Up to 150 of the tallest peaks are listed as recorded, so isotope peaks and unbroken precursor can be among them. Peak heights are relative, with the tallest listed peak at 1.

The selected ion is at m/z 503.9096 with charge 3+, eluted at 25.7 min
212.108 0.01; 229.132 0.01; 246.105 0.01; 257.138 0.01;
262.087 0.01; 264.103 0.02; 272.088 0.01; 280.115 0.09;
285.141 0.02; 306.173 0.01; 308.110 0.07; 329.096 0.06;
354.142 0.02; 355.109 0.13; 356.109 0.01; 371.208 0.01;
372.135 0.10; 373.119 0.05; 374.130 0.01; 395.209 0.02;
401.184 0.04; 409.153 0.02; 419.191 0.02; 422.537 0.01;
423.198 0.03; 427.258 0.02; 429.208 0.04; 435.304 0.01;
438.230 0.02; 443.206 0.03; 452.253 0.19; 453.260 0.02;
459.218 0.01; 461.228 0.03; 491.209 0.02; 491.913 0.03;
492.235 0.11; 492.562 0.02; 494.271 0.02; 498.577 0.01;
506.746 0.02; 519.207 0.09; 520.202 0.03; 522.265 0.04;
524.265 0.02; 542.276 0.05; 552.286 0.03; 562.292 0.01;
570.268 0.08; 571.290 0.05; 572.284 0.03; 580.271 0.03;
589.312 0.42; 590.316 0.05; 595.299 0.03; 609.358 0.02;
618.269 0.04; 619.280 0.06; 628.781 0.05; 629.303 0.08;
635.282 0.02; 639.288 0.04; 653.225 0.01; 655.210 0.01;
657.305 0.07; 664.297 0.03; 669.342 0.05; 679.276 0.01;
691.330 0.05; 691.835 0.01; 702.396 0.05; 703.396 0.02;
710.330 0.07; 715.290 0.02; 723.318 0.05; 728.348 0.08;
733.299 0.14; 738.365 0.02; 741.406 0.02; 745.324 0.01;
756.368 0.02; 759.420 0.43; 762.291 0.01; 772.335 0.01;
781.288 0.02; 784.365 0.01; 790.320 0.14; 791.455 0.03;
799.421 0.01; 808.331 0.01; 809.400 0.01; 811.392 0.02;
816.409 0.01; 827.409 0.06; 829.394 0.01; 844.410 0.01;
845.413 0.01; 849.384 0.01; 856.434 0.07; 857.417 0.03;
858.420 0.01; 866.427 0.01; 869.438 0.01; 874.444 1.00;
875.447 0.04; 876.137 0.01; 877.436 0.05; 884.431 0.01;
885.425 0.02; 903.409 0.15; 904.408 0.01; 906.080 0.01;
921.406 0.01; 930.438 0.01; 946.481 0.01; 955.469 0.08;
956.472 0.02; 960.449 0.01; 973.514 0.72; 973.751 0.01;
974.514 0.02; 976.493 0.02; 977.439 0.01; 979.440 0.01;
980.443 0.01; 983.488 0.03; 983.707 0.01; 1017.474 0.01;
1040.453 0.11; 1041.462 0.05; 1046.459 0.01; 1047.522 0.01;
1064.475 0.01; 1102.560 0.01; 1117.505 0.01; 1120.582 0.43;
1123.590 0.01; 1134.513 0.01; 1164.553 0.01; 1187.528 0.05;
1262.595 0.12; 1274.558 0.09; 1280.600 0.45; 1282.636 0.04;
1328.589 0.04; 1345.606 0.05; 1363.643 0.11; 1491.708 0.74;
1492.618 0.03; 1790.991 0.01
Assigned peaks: 452.253 y4, 589.312 y5, 702.396 y6, 759.420 y7, 874.444 y8, 973.514 y9, 1120.582 y10, 691.330 y12++, 461.228 y12+++, 808.331 b7, 572.284 y5-NH3, 741.406 y7-H2O, 371.208 y7-H2O++, 856.434 y8-H2O, 857.417 y8-NH3, 429.208 y8-NH3++, 552.286 y10-NH3++, 1262.595 y11-H2O, 1363.643 y12-H2O, 372.135 b3-H2O, 373.119 b3-NH3, 519.207 b4-H2O, 618.269 b5-H2O, 733.299 b6-H2O, 790.320 b7-H2O, 903.409 b8-H2O, 1187.528 b10-H2O, 1274.558 b11-H2O, 1345.606 b12-H2O, 262.087 int TC[Carbamidomethyl], 280.115 int C[Carbamidomethyl]F-CO, 308.110 int C[Carbamidomethyl]F, 409.153 int TC[Carbamidomethyl]F, 419.191 int FVDG, 423.198 int DGLH, 443.206 int HFSA, 453.260 y4 isotope, 590.316 y5 isotope, 691.835 y12++ isotope, 703.396 y6 isotope, 858.420 y8-NH3 isotope, 875.447 y8 isotope, 904.408 b8-H2O isotope, 974.514 y9 isotope
Rank 1: QTC[Carbamidomethyl]FVDGLHFSAK (prob. 99%)
Theoretical neutral mass: 1508.7082 Da | Bond coverage: 8 of 12 | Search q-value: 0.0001 | Protein: Isoamyl acetate-hydrolyzing esterase 1 (AM587_10006427, W2MNL8) | Taxon: Phytophthora nicotianae | Residues the ladder does not order: T2-C3, F10-K13

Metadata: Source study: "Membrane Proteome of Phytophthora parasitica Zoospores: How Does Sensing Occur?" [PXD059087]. Sampled organism(s): Phytophthora nicotianae. Recorded for this sample: material: zoospore flagella membrane fraction; time: zoospore stage; medium: V8 liquid medium, then 2% water agar for 7 days, zoospores released in water; extract: membrane-enriched (Mem-PER), SDS-PAGE gel band in-gel tryptic digest. Protein cleavage by trypsin. Source instrument: timsTOF Pro.